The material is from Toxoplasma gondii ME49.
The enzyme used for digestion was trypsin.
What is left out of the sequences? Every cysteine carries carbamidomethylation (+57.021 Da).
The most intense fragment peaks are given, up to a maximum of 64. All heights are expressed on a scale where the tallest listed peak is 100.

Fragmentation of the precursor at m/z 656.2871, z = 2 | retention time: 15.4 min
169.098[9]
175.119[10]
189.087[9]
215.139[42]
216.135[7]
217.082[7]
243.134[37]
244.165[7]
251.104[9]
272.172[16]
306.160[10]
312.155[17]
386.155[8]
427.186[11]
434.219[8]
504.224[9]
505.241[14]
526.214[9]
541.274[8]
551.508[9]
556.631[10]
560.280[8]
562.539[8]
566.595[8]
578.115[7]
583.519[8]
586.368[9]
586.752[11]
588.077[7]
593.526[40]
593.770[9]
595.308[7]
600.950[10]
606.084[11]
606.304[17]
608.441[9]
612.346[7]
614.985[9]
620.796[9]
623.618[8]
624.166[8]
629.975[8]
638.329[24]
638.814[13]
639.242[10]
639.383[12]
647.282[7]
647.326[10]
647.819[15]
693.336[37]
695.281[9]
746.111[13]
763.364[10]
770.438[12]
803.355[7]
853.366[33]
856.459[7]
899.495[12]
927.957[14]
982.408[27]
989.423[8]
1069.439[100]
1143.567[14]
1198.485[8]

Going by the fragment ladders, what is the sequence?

Precursor record: m/z 656.2871 | charge 2+ | neutral mass 1310.560 Da.

The y ions, taken from the C-terminus, build up from water plus a proton (19.018):
y1 175.119: +156.101 = R
y2 306.160: +131.041 = M
y3 434.219: +128.059 = Q
y5 606.304: +172.085 = a gap that could be A + T
y6 693.336: +87.032 = S
y7 853.366: +160.030 = C(+57.02)
y8 982.408: +129.042 = E
y9 1069.439: +87.031 = S
y10 1198.485: +129.046 = E
From the last y ion to the whole peptide (MH+): 113.08 = L/I

From these steps alone: LESECS[172.085 Da]QMR. L is written for L/I.

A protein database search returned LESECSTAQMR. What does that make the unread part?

Gap 172.085 -> TA (172.085)
The peptide's calculated mass is 1310.559 Da.

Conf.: 99%
Fragment assignments:
* 175.12 = y(1)
* 189.09 = internal ST
* 215.14 = a(2)
* 217.08 = internal ES
* 243.13 = b(2)
* 306.16 = y(2)
* 312.16 = b(3)-H2O
* 427.19 = y(7)(2+)
* 434.22 = y(3)
* 526.21 = y(9)-H2O(2+)
* 606.30 = y(5)
* 647.28 = parent-H2O(2+)
* 693.34 = y(6)
* 853.37 = y(7)
* 982.41 = y(8)
* 1069.44 = y(9)
* 1198.49 = y(10)